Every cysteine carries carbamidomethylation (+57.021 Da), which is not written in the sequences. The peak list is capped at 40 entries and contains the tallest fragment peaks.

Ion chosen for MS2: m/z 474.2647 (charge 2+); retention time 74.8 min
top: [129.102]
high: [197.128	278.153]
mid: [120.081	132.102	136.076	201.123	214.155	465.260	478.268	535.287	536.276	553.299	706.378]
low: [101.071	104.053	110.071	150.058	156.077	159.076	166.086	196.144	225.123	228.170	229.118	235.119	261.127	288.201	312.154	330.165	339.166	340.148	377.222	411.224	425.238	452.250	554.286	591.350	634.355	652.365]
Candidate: QLDITVKM
Confidence in the match: 0.99
Precursor mass error: -1.0 ppm | Matched intensity: 43% | Cleavages seen: 6 of 7 | Neutral mass: 946.515 Da
Ion assignments:
101.071,a1
104.053,immonium M
150.058,y1
214.155,a2
225.123,b2-NH3
261.127,y2-NH3
278.153,y2
312.154,int(DIT-H2O)
330.165,int(DIT)
339.166,b3-H2O
340.148,b3-NH3
377.222,y3
452.250,b4-H2O
465.260,precursor-H2O^2
478.268,y4
553.299,b5-H2O
554.286,b5-NH3
591.350,y5
652.365,b6-H2O
706.378,y6

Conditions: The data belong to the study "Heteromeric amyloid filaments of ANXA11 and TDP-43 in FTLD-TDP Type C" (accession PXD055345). Sample organism: Homo sapiens. The digesting enzyme was chymotrypsin. Recorded with HCD fragmentation (instrument: Q Exactive Plus).